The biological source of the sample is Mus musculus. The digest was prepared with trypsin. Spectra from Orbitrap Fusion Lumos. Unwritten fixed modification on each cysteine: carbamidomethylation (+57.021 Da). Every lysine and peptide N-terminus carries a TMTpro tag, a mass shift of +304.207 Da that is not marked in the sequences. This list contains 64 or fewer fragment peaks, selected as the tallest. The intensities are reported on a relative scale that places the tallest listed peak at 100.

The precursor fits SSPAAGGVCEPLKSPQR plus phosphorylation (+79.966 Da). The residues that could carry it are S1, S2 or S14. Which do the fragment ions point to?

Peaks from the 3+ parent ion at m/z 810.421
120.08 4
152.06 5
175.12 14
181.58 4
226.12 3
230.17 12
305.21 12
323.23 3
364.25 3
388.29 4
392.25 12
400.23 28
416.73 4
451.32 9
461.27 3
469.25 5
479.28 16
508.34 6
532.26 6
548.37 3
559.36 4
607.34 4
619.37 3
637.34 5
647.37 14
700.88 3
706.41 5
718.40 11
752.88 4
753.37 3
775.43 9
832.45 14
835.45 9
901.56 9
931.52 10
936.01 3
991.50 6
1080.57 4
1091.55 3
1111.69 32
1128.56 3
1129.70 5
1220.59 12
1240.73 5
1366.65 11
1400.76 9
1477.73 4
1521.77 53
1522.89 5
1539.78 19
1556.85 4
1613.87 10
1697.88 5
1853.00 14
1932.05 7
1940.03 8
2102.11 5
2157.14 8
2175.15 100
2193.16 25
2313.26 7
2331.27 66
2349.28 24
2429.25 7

The modification is placed on S14, which gives SSPAAGGVCEPLKS(ph)PQR. Agreement with b2 at 479.28, b4 at 647.37 and b7 at 832.45 is found for S14 but not for S2. When tested against b2 at 479.28, b4 at 647.37 and b7 at 832.45, the placement at S14 holds and the placement at S1 does not.

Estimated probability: 99%
Peaks accounted for:
  1111.69 y7-H3PO4
  400.23 y3
  479.28 b2
  175.12 y1
  647.37 b4
  1853.00 y15-H3PO4
  832.45 b7
  305.21 whole tag
  392.25 b1
  1220.59 b10
  718.40 b5
  1613.87 y12-H3PO4
  931.52 b8
  775.43 b6
  901.56 y5-H3PO4
  1400.76 y9-H3PO4
  1940.03 y16-H3PO4
  2429.25 precursor
  1932.05 b14-H3PO4
  469.25 y4-H3PO4
  1240.73 y8-H3PO4
  1556.85 y11-H3PO4
  1091.55 b9
  461.27 b2-H2O
  364.25 a1
  619.37 a4
  700.88 y9-H3PO4²⁺